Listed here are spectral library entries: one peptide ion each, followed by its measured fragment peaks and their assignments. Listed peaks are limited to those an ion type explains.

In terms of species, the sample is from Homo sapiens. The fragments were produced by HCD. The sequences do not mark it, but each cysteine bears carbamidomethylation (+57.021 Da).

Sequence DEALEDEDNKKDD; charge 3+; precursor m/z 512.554
157.136 <33> internal AL-CO / 185.131 <21> internal AL / 215.142 <8> internal LE-CO / 217.085 <100> a2+ / 227.069 <7> b2-H2O+ / 243.137 <5> internal LE / 245.080 <94> b2+ / 249.075 <6> y2+ /
257.200 <5> internal KK / 316.118 <9> b3+ / 377.174 <14> y3+ / 545.230 <6> y9-H2O++ / 554.231 <6> y9++ / 610.777 <7> y10++ / 619.313 <14> y5+ / 646.291 <19> y11++ /
734.348 <9> y6+ / 863.388 <7> y7+ / 978.418 <18> y8+
ID confidence: 99%